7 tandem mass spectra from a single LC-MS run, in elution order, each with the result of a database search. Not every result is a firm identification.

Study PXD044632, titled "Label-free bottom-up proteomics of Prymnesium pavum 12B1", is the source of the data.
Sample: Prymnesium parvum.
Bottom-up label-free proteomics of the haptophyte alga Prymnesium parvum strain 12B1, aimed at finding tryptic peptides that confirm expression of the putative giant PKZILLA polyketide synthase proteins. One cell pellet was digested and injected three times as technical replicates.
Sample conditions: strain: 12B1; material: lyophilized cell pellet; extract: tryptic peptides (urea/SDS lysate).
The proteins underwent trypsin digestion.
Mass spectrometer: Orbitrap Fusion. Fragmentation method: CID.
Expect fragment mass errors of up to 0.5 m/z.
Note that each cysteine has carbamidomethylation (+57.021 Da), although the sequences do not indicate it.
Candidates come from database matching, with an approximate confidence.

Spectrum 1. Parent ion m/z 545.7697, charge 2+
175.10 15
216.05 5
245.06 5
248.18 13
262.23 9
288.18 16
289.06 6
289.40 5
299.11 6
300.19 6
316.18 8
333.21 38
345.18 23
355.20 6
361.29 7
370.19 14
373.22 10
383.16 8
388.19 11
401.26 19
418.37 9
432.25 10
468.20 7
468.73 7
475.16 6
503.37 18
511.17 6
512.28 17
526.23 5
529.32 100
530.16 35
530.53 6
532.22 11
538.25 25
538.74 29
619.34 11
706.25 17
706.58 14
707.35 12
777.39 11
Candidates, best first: none found
Precursor neutral mass: 1089.525 Da

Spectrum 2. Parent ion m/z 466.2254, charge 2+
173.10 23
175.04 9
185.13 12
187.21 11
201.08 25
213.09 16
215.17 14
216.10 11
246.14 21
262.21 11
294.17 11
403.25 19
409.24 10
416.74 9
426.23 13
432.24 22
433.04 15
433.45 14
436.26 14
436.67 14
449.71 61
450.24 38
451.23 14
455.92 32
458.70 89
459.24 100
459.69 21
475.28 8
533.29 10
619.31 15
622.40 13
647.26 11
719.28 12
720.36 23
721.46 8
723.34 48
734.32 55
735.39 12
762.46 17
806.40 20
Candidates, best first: no peptide assigned
Precursor neutral mass: 930.436 Da

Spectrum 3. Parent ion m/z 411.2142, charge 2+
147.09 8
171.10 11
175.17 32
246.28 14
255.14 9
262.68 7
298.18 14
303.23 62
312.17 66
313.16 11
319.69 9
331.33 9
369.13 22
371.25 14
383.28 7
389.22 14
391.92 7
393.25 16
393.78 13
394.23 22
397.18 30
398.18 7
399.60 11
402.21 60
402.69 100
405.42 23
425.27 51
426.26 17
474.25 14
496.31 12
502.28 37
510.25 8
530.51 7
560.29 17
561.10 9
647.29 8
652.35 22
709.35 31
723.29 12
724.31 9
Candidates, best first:
#1 (pyro)-QGEVLHR (possible)
Precursor neutral mass: 820.414 Da
Fragment ions: 175.17 (y1); 262.68 (y4++); 298.18 (b3); 312.17 (y2); 397.18 (b4); 398.18 (b4 iso1); 402.69 (p-H2O++); 425.27 (y3); 426.26 (y3 iso1); 510.25 (b5); 647.29 (b6)

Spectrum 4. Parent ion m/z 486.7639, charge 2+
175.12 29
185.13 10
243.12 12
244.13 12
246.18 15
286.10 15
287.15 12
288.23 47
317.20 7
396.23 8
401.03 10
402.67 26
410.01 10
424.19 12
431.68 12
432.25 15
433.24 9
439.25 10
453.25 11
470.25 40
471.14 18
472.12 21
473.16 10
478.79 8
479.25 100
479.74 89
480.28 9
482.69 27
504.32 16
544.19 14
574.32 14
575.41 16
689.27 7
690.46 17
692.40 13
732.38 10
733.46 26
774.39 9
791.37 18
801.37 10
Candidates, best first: no peptide assigned
Precursor neutral mass: 971.513 Da

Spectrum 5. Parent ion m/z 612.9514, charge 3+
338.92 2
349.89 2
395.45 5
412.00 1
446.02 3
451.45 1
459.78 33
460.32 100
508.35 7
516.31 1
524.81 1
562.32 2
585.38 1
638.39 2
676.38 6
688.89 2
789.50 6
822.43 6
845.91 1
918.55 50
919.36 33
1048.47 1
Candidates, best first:
#1 LEAVFDDEDASELLDR (possible)
Precursor neutral mass: 1835.832 Da
Fragment ions: 459.78 (y8++); 918.55 (y8)

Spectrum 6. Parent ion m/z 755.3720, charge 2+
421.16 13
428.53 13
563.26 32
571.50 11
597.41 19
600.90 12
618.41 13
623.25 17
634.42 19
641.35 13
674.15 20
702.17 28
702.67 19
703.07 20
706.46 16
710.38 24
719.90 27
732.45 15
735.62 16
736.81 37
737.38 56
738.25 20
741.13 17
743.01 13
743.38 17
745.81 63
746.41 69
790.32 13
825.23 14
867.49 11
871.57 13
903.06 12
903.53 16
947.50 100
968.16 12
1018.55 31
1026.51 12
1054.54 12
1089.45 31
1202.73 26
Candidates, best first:
#1 FCLAAPGDFVSTPK (possible)
Precursor neutral mass: 1508.729 Da
Fragment ions: 421.16 (b3); 563.26 (b5); 746.41 (p-H2O++); 947.50 (y9); 1018.55 (y10); 1089.45 (y11); 1202.73 (y12)

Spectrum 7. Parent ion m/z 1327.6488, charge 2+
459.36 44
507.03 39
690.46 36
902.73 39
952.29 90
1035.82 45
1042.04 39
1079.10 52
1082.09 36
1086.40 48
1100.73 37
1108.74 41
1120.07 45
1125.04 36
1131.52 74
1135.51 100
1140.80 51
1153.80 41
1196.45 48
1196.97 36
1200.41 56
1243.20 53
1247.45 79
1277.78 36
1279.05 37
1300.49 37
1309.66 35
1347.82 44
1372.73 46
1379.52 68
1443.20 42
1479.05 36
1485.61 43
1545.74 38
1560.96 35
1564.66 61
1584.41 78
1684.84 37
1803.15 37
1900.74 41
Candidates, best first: unknown
Precursor neutral mass: 2653.283 Da